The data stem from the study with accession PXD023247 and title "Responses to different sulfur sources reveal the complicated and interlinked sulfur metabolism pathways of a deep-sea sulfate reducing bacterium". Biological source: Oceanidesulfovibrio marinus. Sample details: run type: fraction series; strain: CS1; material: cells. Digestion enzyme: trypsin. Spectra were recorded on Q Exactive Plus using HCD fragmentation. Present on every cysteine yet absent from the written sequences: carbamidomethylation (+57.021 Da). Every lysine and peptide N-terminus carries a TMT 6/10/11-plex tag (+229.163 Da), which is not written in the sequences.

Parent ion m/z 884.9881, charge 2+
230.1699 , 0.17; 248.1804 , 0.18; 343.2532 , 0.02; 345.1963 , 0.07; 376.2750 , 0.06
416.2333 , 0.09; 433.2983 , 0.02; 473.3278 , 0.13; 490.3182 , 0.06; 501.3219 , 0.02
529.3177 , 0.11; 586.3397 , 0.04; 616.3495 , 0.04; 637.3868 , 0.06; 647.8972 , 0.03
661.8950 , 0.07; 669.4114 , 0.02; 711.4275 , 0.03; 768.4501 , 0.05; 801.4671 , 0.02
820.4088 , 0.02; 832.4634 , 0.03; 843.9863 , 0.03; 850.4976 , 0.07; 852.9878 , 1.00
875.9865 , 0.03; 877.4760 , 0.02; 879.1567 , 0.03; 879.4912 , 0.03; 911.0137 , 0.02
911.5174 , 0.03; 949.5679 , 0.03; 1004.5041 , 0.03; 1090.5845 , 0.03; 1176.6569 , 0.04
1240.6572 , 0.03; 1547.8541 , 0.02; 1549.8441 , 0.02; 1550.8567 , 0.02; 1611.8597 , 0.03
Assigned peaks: y1 +K 376.2750, y2 +G 433.2983, y3 +G 490.3182, y4 +F 637.3868, y7 +GGV 850.4976, y8 +V 949.5679, y11 +SGM[+15.9949] 1240.6572, b1 +D 345.1963, b2 +A 416.2333, b3 +I 529.3177, b4 +S 616.3495, b6 +GM[+15.9949] 820.4088, y11-CH4SO 1176.6569, a3 501.3219, prec-CH4SO(2+) 852.9878, prec-H2O(2+) 875.9865, cleaved tag 230.1699
Candidate peptides:
- DAISGM[+15.9949]VGGVFGGK, high, 99%
Molecular formula: C72[13C]8H131N17[15N]2O23S | Matched intensity: 67% | Neutral mass: 1767.962 Da | Order taken from the database: G5-M6, G8-V10